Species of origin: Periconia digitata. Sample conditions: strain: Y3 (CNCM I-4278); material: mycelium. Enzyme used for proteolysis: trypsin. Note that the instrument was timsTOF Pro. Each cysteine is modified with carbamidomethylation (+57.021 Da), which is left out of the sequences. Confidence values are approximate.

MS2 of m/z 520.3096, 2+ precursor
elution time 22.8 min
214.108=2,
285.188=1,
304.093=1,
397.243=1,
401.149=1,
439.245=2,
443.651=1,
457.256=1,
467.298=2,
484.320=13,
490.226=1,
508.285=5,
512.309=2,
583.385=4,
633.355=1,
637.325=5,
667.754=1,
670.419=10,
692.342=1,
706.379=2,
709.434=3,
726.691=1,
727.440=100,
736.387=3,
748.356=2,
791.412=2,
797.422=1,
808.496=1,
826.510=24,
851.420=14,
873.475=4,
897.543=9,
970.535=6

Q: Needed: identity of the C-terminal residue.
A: Arginine [R].

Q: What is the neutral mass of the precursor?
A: Take the m/z, subtract 1.00728, multiply what remains by 2, and you get 1038.605 Da.

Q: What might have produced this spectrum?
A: AAAVGSVPVLR, probability 99%

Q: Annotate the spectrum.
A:
y_4+ 484.320
y_5+ 583.385
y_6+ 670.419
y_7+ 727.440
y_8+ 826.510
y_9+ 897.543
y_4-NH3+ 467.298
y_7-H2O+ 709.434
y_8-H2O+ 808.496
Probable second peptide in the scan: GMDVEGIYR, charge 2, m/z 520.24; its peaks: b_3+ 304.093, y_4+ 508.285, y_5+ 637.325, y_7+ 851.420